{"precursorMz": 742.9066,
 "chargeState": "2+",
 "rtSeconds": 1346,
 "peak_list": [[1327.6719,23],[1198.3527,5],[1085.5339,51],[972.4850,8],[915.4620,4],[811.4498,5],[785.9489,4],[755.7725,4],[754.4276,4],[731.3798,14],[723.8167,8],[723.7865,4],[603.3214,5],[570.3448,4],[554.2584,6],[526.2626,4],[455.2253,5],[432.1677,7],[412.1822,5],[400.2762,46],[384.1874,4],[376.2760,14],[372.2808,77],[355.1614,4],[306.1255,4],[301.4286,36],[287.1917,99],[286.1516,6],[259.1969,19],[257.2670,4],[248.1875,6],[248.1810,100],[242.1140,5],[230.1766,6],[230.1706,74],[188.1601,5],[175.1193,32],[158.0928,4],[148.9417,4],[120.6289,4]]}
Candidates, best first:
* [TMT6plex]-GIP[Oxidation]GP[Oxidation]AGAAGATGAR 75%
Measured neutral mass: 1483.799 Da
Annotated peaks: 287.19 b(1); 372.28 a(2); 230.17 intact tag; 1085.53 y(13); 400.28 b(2); 175.12 y(1); 259.20 a(1); 731.38 y(9); 972.49 y(12); 286.15 y(3)-NH3; 412.18 P[Oxidation]GP[Oxidation]AG internal; 603.32 y(7); 242.11 GP[Oxidation]A internal; 811.45 b(7); 158.09 y(1)-NH3; 384.19 P[Oxidation]AGAA internal; 355.16 P[Oxidation]GP[Oxidation]A internal; 915.46 y(11); 754.43 b(6); 570.34 b(4)

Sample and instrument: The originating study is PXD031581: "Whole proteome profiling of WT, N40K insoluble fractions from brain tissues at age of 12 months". Organism: Mus musculus. The sample: run type: fraction series; material: hippocampus; time: 12 months of age; extract: RIPA-insoluble fraction (8 M urea, 2% SDS); tmt mix: wild type and N40K transgenic; fraction: 34. Proteolysis: trypsin. Instrument = Q Exactive HF; fragmentation = HCD.